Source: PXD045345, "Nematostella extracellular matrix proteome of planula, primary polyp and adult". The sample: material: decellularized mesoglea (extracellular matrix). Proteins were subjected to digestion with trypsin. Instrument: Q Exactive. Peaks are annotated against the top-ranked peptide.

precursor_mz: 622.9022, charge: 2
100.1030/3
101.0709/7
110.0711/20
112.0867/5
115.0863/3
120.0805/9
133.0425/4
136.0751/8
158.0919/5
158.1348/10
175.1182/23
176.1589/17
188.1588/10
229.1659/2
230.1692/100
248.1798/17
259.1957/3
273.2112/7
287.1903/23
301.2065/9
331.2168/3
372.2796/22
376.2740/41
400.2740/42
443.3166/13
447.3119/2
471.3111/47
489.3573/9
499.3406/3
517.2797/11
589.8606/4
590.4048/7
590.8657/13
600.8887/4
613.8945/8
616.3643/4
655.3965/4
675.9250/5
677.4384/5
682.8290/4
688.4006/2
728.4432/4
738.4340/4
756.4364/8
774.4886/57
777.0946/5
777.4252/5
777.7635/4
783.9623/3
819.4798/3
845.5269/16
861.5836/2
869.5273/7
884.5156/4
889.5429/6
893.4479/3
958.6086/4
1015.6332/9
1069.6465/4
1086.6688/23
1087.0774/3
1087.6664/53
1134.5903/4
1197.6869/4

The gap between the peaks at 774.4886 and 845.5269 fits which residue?
Delta = 71.0383; match: alanine (A) (residue mass 71.0371).

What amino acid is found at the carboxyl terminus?
Lysine (K).

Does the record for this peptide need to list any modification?
Yes (a TMT 6/10/11-plex tag on the N-terminus and a TMT 6/10/11-plex tag on K8).

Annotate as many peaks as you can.
m/z 376.2740: y1+ +K[TMT6plex]
m/z 489.3573: y2+ +L
m/z 590.4048: y3+ +T
m/z 677.4384: y4+ +S
m/z 774.4886: y5+ +P
m/z 845.5269: y6+ +A
m/z 958.6086: y7+ +L
m/z 287.1903: b1+ +[TMT6plex]-G
m/z 400.2740: b2+ +L
m/z 471.3111: b3+ +A
m/z 655.3965: b5+ +PS
m/z 756.4364: b6+ +T
m/z 869.5273: b7+ +L
m/z 738.4340: b6-H2O+
m/z 259.1957: a1+
m/z 372.2796: a2+
m/z 443.3166: a3+
m/z 728.4432: a6+
m/z 613.8945: p-H2O++
m/z 230.1692: intact tag

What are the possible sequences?
[TMT6plex]-GLAPSTLK[TMT6plex]
Estimated confidence: 99%

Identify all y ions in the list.
y1, y2, y3, y4, y5, y6 and y7.

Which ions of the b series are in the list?
b1, b2, b3, b5, b6 and b7.

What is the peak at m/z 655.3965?
At m/z 655.3965 the ion is b5+, which denotes the first 5 residues (GLAPS), charge 1+.

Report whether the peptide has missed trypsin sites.
None present.